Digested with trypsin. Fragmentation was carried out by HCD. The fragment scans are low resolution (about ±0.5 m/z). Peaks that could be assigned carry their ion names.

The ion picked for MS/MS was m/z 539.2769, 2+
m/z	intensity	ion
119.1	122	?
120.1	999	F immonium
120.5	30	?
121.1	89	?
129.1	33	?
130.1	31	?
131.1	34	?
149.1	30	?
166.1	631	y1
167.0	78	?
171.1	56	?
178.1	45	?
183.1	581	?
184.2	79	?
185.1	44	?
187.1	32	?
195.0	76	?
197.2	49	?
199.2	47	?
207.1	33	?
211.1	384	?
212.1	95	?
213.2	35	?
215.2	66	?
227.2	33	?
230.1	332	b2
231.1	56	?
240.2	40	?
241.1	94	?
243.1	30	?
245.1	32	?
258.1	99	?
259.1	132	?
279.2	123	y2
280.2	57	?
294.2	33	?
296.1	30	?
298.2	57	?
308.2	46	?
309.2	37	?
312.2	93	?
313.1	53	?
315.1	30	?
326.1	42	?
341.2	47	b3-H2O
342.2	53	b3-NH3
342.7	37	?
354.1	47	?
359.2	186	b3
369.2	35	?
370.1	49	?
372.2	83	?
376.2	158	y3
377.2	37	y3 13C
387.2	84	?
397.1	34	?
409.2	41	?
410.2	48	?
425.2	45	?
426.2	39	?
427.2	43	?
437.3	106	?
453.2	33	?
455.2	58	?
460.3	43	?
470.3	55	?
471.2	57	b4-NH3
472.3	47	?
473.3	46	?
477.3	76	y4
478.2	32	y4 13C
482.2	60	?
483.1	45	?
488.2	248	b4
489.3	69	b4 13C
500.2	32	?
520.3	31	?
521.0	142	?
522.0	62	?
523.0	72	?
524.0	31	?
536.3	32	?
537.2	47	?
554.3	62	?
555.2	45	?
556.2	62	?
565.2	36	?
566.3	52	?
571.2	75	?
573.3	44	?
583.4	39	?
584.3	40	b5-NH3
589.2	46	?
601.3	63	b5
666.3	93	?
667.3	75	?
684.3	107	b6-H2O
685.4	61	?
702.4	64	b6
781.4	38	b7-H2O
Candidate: TQEELTPLF, probability 99%
Chemical formula: C49H76N10O17 | Bond coverage: 7 of 8